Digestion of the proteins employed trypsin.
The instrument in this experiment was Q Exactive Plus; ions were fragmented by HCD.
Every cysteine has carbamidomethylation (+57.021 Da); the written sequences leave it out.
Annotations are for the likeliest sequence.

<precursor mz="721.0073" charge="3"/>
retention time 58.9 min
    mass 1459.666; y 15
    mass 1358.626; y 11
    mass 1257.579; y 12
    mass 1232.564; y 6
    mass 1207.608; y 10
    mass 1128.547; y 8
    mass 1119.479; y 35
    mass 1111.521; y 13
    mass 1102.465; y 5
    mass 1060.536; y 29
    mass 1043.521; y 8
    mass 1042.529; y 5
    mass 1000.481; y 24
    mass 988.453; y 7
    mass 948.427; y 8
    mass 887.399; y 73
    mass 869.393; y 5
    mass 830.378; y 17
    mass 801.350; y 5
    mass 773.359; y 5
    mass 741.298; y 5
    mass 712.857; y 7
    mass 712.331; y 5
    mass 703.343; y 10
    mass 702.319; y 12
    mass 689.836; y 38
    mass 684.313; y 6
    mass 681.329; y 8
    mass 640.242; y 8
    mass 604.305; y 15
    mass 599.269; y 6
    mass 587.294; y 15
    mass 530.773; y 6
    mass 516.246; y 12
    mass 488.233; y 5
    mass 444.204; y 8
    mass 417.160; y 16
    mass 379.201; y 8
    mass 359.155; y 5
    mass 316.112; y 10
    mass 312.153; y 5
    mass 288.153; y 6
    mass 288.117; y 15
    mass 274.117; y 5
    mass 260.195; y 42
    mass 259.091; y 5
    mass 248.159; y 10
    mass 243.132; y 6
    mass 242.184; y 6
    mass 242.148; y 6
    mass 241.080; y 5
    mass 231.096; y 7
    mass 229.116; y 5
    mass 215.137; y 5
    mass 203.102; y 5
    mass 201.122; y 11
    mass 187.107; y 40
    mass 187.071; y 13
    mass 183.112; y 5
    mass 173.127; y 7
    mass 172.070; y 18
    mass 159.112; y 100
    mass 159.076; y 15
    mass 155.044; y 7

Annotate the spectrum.
y2 +TK (248.159) | y3 +M (379.201) | y5 +AH (587.294) | y7 +AD (773.359) | y8 +G (830.378) | y9 +G (887.399) | y9^2 (444.204) | y10 +L (1000.481) | y11 +Q (1128.547) | y12 +E (1257.579) | y13 +T (1358.626) | b2 +SV (187.107) | b3 +T (288.153) | b7 (702.319) | b15 (1459.666) | y9-H2O (869.393) | y11-NH3 (1111.521) | b7-H2O (684.313) | b19-H2O^2 (948.427) | a2 (159.112) | internal TG (159.076) | internal VT-CO (173.127) | internal VT-H2O (183.112) | internal GE (187.071) | internal VT (201.122) | internal TT (203.102) | internal EV (229.116) | internal TE (231.096) | internal EE-H2O (241.080) | internal QL (242.148) | internal EE (259.091) | internal TGE (288.117) | internal GEE (316.112) | internal TEQ (359.155) | internal TGEE (417.160)

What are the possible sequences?
SVTGEEVTTEQLGGADAHMTK
Reliability: 0.99

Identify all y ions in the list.
y2, y3, y5, y7, y8, y9, y10, y11, y12 and y13.

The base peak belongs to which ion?
The peak at m/z 159.112 belongs to a2, i.e. the first 2 residues (SV), charge 1+, minus CO.

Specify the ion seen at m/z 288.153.
The ion observed at m/z 288.153 is b3. It represents the first 3 residues (SVT), charge 1+.